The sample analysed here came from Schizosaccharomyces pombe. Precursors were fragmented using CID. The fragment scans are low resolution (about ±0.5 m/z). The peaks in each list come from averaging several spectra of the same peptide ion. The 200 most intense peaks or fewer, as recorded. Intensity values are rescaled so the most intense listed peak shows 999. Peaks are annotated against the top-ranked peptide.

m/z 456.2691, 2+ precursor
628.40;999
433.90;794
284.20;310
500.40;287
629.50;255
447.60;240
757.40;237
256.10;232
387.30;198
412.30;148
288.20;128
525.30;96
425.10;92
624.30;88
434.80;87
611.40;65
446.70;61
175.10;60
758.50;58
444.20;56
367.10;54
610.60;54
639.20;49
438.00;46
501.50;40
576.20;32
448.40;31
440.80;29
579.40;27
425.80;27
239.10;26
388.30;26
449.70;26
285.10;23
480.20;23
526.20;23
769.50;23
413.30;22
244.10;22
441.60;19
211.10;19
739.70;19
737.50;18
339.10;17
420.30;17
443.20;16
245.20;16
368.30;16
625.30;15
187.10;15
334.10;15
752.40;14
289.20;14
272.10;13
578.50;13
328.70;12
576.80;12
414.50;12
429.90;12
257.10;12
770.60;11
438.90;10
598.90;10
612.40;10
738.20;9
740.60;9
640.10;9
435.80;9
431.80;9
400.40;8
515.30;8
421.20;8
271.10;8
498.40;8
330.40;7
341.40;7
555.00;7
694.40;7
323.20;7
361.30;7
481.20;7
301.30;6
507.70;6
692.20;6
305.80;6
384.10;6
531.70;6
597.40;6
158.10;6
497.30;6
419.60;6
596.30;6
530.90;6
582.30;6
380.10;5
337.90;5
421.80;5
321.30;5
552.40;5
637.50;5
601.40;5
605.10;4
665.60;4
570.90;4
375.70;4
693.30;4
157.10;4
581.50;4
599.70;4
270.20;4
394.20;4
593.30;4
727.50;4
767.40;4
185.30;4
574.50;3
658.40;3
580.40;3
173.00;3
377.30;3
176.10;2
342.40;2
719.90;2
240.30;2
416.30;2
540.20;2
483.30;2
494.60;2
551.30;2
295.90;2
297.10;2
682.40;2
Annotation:
256.10  b_3-H2O
284.20  y_2
387.30  b_4
388.30  b_4 iso1
412.30  y_3
413.30  y_3 iso1
447.60  precursor-H2O++
500.40  b_5
501.50  b_5 iso1
525.30  y_4
526.20  y_4 iso1
611.40  b_6-NH3
612.40  b_6-NH3 iso1
628.40  b_6
629.50  b_6 iso1
Potential peptides: {"SVSLLQHK": 0.80}